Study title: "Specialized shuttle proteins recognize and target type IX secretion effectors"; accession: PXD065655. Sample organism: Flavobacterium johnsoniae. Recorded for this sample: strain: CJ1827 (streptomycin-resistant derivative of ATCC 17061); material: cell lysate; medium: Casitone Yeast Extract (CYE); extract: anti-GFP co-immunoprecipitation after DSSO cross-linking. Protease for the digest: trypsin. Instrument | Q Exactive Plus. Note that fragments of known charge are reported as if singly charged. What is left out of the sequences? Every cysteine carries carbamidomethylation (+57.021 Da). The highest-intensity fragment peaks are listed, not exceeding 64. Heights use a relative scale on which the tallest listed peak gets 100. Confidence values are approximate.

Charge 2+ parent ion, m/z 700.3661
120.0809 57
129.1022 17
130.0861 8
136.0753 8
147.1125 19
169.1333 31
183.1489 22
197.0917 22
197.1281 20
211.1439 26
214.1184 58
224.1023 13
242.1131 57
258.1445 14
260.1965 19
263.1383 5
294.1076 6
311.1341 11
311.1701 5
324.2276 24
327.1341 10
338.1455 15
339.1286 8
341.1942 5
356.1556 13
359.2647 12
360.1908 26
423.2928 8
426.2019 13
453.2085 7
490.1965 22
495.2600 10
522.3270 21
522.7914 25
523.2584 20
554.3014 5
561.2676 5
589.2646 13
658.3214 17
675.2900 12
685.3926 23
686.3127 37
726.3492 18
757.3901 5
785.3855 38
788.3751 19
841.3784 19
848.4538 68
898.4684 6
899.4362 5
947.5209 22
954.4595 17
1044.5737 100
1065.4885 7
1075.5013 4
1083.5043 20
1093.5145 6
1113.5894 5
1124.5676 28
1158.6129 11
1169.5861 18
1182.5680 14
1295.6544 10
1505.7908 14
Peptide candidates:
1. (fo)-NVNPVYYYVIK 0.55
Precursor neutral mass: 1398.718 Da
Matched peaks:
120.0809 57 ?
129.1022 17 y1-H2O
130.0861 8 y1-NH3
136.0753 8 imm Y
147.1125 19 y1
169.1333 31 internal-PV-CO
183.1489 22 ?
197.0917 22 ?
197.1281 20 internal-PV
211.1439 26 ?
214.1184 58 a2
224.1023 13 b2-H2O
242.1131 57 b2
258.1445 14 ?
260.1965 19 y2
263.1383 5 internal-VY
294.1076 6 ?
311.1341 11 ?
311.1701 5 internal-VNP
324.2276 24 ?
327.1341 10 internal-YY
338.1455 15 b3-H2O
339.1286 8 b3-NH3
341.1942 5 ?
356.1556 13 b3
359.2647 12 y3
360.1908 26 internal-PVY
423.2928 8 ?
426.2019 13 internal-VYY
453.2085 7 b4
490.1965 22 internal-YYY
495.2600 10 ?
522.3270 21 y4
522.7914 25 y8++
523.2584 20 ?
554.3014 5 ?
561.2676 5 ?
589.2646 13 internal-VYYY
658.3214 17 ?
675.2900 12 ?
685.3926 23 y5
686.3127 37 internal-PVYYY
726.3492 18 ?
757.3901 5 ?
785.3855 38 internal-PVYYYV
788.3751 19 ?
841.3784 19 ?
848.4538 68 y6
898.4684 6 ?
899.4362 5 ?
947.5209 22 y7
954.4595 17 ?
1044.5737 100 y8
1065.4885 7 ?
1075.5013 4 ?
1083.5043 20 ?
1093.5145 6 ?
1113.5894 5 ?
1124.5676 28 ?
1158.6129 11 y9
1169.5861 18 ?
1182.5680 14 ?
1295.6544 10 ?
1505.7908 14 ?